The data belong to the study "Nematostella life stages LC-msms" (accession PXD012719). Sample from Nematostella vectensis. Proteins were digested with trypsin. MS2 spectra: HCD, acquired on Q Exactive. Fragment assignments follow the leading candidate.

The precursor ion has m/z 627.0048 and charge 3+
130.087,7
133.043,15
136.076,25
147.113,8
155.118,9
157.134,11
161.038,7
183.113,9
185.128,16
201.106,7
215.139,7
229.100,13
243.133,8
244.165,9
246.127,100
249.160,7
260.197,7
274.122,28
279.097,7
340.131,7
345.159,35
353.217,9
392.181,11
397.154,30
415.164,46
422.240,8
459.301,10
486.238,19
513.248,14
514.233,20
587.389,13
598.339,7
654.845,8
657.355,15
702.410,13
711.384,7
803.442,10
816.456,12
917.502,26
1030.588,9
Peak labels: 130.087: y1-NH3, 133.043: a1, 136.076: Y immonium, 147.113: y1, 157.134: internal LA-CO, 185.128: internal LA, 215.139: internal LT, 246.127: a2, 260.197: y2, 274.122: b2, 279.097: internal DY, 345.159: b3, 392.181: internal LDY, 587.389: y5, 654.845: y11²⁺, 702.410: y6, 711.384: y12²⁺, 803.442: y14²⁺, 816.456: y7, 917.502: y8, 1030.588: y9
Proposed sequence: C[Carbamidomethyl]LALLDYLTNN[Deamidated]KAQLK, probable
Explained intensity: 60%
Source protein: Vitellogenin (NEMVEDRAFT_v1g205229, A7S177)
Position in protein: 48-63
Species: Nematostella vectensis
Stretches of unproven order: C1-L2, D6-Y7, K12-Q14